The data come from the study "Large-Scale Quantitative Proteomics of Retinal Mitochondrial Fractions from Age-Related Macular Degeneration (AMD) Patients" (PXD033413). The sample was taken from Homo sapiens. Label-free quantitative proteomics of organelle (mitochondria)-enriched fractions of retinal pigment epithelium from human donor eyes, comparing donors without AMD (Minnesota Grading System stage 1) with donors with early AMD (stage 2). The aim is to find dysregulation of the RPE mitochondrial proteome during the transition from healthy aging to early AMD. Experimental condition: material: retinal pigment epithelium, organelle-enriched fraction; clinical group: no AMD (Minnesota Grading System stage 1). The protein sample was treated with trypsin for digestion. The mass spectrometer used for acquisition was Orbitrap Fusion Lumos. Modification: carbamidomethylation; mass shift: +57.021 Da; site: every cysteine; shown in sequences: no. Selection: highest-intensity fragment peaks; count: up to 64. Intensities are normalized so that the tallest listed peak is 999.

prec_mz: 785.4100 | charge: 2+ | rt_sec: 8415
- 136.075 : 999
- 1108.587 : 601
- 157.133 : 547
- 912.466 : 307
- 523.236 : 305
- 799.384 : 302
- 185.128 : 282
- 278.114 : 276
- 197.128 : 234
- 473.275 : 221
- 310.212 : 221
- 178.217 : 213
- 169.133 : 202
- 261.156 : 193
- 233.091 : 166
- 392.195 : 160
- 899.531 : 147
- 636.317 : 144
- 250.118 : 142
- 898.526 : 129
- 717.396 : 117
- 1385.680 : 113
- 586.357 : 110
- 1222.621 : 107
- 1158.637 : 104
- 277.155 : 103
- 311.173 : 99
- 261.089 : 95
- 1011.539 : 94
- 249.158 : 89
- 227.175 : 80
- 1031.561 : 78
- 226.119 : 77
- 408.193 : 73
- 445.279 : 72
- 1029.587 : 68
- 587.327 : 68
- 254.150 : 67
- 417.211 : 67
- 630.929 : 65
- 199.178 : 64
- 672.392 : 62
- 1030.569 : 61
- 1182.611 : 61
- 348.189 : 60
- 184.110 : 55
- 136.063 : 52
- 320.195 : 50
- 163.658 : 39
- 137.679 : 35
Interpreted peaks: 261.156 y2; 392.195 y3; 523.236 y4; 636.317 y5; 799.384 y6; 912.466 y7; 1011.539 y8; 1108.587 y9; 1222.621 y10; 1385.680 y11; 185.128 b2; 348.189 b3; 1029.587 b9-H2O; 1030.569 b9-NH3; 157.133 a2; 320.195 a3; 169.133 int PV-CO; 197.128 int PV; 249.158 int IY-CO; 250.118 int YN-CO; 277.155 int IY; 278.114 int YN; 310.212 int PVI; 408.193 int YIM; 473.275 int PVIY; 586.357 int PVIYI; 717.396 int PVIYIM; 136.075 imm Y
Plausible peptides: {"AIYNPVIYIMMNK": "99%"}
Monoisotopic mass: 1568.8095 Da | Explained intensity: 77% | Bonds covered: 10 of 12 | Organism: Homo sapiens | Neutral mass: 1568.805 Da | Cleavage: one end was not made by the enzyme